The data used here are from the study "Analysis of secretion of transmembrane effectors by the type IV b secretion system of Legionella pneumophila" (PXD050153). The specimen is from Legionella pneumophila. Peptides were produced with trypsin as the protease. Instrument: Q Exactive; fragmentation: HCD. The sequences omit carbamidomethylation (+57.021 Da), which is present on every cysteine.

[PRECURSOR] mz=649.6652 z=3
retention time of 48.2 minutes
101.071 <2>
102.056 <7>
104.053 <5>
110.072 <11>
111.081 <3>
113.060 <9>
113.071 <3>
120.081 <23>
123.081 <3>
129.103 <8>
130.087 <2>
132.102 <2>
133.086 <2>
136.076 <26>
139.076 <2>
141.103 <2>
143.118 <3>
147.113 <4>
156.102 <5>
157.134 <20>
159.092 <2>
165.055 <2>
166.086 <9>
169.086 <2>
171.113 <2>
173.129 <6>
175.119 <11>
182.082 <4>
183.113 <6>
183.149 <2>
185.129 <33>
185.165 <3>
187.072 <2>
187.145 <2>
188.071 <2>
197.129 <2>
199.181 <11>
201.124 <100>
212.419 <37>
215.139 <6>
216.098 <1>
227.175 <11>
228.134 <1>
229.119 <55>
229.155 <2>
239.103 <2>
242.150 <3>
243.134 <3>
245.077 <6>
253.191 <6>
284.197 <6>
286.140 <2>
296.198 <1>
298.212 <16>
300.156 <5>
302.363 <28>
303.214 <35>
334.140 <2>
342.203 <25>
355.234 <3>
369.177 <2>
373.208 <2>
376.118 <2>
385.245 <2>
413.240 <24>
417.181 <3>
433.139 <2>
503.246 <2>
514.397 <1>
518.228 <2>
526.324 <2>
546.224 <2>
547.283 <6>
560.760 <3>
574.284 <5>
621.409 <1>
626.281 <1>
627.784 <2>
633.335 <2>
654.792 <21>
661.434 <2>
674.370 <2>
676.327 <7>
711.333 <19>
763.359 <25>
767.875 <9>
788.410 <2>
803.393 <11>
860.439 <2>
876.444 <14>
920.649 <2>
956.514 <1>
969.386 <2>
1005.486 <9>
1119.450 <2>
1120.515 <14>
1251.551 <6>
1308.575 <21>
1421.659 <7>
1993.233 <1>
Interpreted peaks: y1 (175.12); y2 (303.21); y4 (547.28); y5 (676.33); y6 (763.36); y7 (876.44); y8 (1005.49); y8²⁺ (503.25); y9 (1120.52); y9²⁺ (560.76); y10 (1251.55); y10²⁺ (626.28); y11 (1308.58); y11²⁺ (654.79); y12 (1421.66); y12²⁺ (711.33); y13²⁺ (767.88); y14²⁺ (803.39); b2 (229.12); b3 (342.20); b4 (413.24); b5 (526.32); a2 (201.12); a4 (385.25); int. LG-CO (143.12); int. IA-CO (157.13); int. LG (171.11); int. IA (185.13); int. II-CO (199.18); int. EL-CO (215.14); int. II (227.18); int. EL (243.13); int. DE (245.08); int. ILG (284.20); int. IIA (298.21); int. AILG (355.23); int. MDE (376.12); int. LGMD (417.18); int. GMDE (433.14); E immonium (102.06); M immonium (104.05)
Top candidate: DIIAILGMDELSEEDKR (confidence 99%)
Mods: none
Calculated mass: 1945.9667 Da
Bonds covered: 14 of 16
Source protein: ATP synthase subunit beta (atpD, Q5ZRA1)
Position in protein: 371-387
Organism: Legionella pneumophila
Observed mass: 1945.974 Da
Residues whose order the peaks leave open: D1-I2, E14-D15